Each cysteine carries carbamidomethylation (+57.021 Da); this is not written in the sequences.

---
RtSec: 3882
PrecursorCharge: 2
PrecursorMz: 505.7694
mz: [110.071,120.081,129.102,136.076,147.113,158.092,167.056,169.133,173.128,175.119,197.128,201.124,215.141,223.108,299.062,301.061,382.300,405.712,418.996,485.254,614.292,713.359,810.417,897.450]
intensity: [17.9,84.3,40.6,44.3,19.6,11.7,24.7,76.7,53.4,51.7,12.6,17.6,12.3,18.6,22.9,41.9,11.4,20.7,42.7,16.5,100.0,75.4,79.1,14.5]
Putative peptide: ISPVEYFR
Match probability: 99%
Bond coverage: 6 of 7 | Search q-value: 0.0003
What each peak is:
imm. F	120.08
imm. Y	136.08
y1-NH3	158.09
PV-CO internal	169.13
a2	173.13
y1	175.12
PV internal	197.13
b2	201.12
y6(2+)	405.71
y3	485.25
y4	614.29
y5	713.36
y6	810.42
y7	897.45

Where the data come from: The sample was obtained from Solanum lycopersicum. Experimental condition: strain: Micro-Tom; material: stamens from 10 mm floral buds. The peptides come from proteins digested with trypsin. Acquired on Q Exactive.